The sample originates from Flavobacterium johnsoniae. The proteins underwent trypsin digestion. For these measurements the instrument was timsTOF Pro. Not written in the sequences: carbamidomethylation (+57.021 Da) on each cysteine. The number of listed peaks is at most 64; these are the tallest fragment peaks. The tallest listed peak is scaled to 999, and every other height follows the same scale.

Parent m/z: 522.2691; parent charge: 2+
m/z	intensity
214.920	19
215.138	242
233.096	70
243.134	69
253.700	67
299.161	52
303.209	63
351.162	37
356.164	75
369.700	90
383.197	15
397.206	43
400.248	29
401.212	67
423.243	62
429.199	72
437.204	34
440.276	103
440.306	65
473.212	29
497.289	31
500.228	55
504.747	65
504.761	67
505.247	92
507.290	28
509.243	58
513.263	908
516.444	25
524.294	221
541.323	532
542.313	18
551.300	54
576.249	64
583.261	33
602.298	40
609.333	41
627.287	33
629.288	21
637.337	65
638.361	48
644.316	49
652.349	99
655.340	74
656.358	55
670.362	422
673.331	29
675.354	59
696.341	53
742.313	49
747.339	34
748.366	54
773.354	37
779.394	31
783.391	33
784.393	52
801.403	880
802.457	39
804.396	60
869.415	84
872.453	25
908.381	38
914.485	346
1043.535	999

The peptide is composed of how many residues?
A total of 8 residues.

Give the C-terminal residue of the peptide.
Residue: arginine (R).

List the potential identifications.
ELMETHKR 99%

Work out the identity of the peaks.
215.138 = a2; 243.134 = b2; 303.209 = y2; 356.164 = b3-H2O; 401.212 = y6^2; 423.243 = y3-NH3; 440.276 = y3; 513.263 = precursor-H2O^2; 524.294 = y4-NH3; 541.323 = y4; 652.349 = y5-H2O; 670.362 = y5; 783.391 = y6-H2O; 801.403 = y6; 869.415 = b7; 914.485 = y7; 1043.535 = precursor

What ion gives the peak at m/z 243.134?
m/z 243.134 = b2; the first 2 residues (EL), charge 1+.

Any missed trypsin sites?
1; cleavage was missed after K7.

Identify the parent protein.
Thiol-disulfide isomerase or thioredoxin (SAMN05444388_11195, A0A1M5TEG4), residues 157 to 164.